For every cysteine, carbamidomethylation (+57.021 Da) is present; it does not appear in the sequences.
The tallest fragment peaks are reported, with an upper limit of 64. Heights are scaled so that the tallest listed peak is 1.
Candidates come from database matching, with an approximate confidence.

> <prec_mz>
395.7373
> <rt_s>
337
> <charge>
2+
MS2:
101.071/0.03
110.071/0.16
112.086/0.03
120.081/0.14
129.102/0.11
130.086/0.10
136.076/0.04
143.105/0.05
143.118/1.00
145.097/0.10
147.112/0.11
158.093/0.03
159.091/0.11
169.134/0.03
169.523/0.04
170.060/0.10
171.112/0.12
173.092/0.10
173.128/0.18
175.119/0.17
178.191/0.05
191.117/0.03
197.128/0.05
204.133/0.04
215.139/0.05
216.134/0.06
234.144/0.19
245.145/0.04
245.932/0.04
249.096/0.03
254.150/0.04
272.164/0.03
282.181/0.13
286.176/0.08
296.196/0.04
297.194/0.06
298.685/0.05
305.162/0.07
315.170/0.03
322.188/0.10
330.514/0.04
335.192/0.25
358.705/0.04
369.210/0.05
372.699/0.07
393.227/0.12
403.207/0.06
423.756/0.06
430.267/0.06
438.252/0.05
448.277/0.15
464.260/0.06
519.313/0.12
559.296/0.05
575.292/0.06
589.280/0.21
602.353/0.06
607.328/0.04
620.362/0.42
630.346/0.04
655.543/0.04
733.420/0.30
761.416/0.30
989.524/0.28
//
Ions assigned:
mz,ion
147.112,y1
234.144,y2
335.192,y3
448.277,y4
519.313,y5
620.362,y6
171.112,b2
272.164,b3
129.102,y1-18
130.086,y1-17
216.134,y2-18
430.267,y4-18
602.353,y6-18
254.150,b3-18
143.118,a2
286.176,internal-ITA
Matches:
#1 GITALTSK, probability 0.99
Chemical formula: C34H63N9O12
Theoretical neutral mass: 789.4596 Da
Precursor error: +0.5 ppm
Bond coverage: 6 of 7
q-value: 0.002
Measured neutral mass: 789.460 Da
Order not shown by the fragments: G1-I2

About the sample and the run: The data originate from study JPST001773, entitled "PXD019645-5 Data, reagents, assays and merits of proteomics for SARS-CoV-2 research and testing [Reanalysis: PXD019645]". The peptides result from digestion with trypsin. Mass spectrometer used: Orbitrap Fusion Lumos.